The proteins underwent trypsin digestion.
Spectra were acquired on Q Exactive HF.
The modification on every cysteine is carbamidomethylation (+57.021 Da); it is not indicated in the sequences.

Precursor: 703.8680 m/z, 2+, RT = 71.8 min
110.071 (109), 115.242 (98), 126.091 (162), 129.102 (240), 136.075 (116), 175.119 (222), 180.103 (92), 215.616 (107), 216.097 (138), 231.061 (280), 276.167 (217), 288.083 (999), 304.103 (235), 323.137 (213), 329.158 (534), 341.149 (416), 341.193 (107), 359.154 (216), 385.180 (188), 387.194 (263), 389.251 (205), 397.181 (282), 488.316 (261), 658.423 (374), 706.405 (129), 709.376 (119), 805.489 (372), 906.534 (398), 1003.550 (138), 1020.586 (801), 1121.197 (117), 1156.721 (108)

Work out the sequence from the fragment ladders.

A neutral mass of 1405.721 Da follows from the precursor at m/z 703.8680 with charge 2+.

y ions in order from the C-terminus, measured from water plus a proton (19.018):
y1 175.119: +156.101 = R
y2 276.167: +101.048 = T
y3 389.251: +113.084 = L/I
y4 488.316: +99.065 = V
y? 658.423: +170.107 = possibly A + V, or G + L/I (order not shown)
y? 805.489: +147.066 = F
y? 906.534: +101.045 = T
y? 1020.586: +114.052 = N
Remainder from the last y ion to MH+: 386.14 = an unresolved gap

From the N-terminus, the b series, with one proton (1.007) as its origin:
b2 231.061: +230.054 = perhaps D + D
b3 288.083: +57.022 = G

The complement of y 1020.586 lies 99.07 from b 288.083: V

So far the sequence reads <gap 230.054>GVNTF<gap 170.107>VLTR, with masses in place of the unread parts. L = Leu or Ile.

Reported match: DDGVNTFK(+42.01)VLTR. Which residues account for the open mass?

230.054 Da is DD, whose residues add up to 230.054.
170.107 Da is K(+42.01), whose residues add up to 170.106.
Total: 1405.720 Da calculated, 1405.721 Da from the precursor.

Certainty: 99%
Ion assignments:
ion	m/z
b3	288.08
y8	1020.59
y7	906.53
y5	658.42
y6	805.49
b2	231.06
y4	488.32
y1	175.12
y2	276.17
y3	389.25
imm K(ac)-NH3	126.09
int. NT	216.10
y8-NH3	1003.55